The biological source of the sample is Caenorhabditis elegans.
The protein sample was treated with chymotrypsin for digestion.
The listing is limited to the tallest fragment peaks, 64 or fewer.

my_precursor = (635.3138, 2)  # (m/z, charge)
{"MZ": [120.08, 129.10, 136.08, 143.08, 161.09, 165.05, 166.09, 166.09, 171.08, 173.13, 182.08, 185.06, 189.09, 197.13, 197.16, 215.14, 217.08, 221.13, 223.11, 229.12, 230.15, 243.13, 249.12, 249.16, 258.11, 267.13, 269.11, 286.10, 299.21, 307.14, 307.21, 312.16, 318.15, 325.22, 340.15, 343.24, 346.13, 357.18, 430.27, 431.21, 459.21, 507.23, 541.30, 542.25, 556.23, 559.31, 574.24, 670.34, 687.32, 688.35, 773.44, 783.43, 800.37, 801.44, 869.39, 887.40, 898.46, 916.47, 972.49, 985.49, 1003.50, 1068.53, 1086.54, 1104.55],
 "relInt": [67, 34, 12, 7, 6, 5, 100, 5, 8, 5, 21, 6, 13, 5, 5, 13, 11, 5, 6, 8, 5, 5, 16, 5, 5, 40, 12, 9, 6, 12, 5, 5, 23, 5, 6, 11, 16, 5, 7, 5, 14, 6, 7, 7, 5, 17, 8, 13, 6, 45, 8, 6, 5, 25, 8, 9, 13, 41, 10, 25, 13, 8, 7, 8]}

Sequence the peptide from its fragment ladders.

Since the precursor at m/z 635.3138 has charge 2+, its neutral mass is 1268.613 Da.

Stepping through the b ions from the N-terminus, beginning from a proton (1.007):
b2 230.15: +229.14 = tentatively K + T, order unknown
b3 343.24: +113.09 = L/I
b4 430.27: +87.03 = S
b5 559.31: +129.04 = E
b6 688.35: +129.04 = E
b7 801.44: +113.09 = L/I
b8 916.47: +115.03 = D
b9 1003.50: +87.03 = S
b10 1104.55: +101.05 = T
Mass difference, last b ion to MH+ minus H2O: 147.06 = F

These singly charged ions give only part of the sequence: <gap 229.14>LSEELDSTF. Mass does not tell L from I, so L stands for either.

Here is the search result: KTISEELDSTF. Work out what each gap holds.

The gap of 229.14 is KT, calculated 229.143.
The whole peptide comes to 1268.614 Da, against 1268.613 measured.

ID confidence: very strong
Assignments: Imm-F (120.08), internal ST-CO (161.09), y1 (166.09), internal ST-H2O (171.08), internal ST (189.09), internal TI-H2O (197.13), internal TI (215.14), internal SE (217.08), internal LD (229.12), b2 (230.15), internal EL (243.13), y2-H2O (249.12), y2 (267.13), b3-H2O (325.22), b3 (343.24), internal SEE (346.13), b4 (430.27), internal TISE (431.21), internal ISEE (459.21), b5-H2O (541.30), b5 (559.31), b6-H2O (670.34), b6 (688.35), a7 (773.44), b7-H2O (783.43), b7 (801.44), b8-H2O (898.46), b8 (916.47), b9-H2O (985.49), b9 (1003.50), b10-H2O (1086.54), b10 (1104.55)